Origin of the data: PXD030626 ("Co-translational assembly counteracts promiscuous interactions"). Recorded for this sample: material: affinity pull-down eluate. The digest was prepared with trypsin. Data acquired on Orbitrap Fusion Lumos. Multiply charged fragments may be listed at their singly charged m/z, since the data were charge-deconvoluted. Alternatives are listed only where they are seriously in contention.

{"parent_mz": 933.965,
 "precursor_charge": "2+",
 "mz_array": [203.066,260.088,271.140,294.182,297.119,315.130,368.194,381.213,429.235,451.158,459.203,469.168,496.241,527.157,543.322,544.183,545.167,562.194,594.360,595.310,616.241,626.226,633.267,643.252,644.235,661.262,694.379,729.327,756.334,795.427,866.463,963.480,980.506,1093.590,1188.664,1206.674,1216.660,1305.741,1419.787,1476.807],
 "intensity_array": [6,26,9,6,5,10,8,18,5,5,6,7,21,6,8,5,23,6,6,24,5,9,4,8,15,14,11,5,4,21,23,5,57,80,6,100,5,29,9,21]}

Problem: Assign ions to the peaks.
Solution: 203.066: b2+, 260.088: b3+, 271.140: GNV internal, 294.182: y2+, 381.213: y3+, 496.241: y4+, 544.183: b6-H2O+, 545.167: b6-NH3+, 562.194: b6+, 595.310: y5+, 633.267: a7+, 643.252: b7-H2O+, 644.235: b7-NH3+, 661.262: b7+, 694.379: y6+, 756.334: b8-H2O+, 795.427: y7+, 866.463: y8+, 963.480: y9-NH3+, 980.506: y9+, 1093.590: y10+, 1188.664: y11-H2O+, 1206.674: y11+, 1305.741: y12+, 1419.787: y13+, 1476.807: y14+

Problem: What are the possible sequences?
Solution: SDGMGNVLLNATVVDSFK - 99%

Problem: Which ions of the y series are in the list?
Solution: y2, y3, y4, y5, y6, y7, y8, y9, y10, y11, y12, y13 and y14.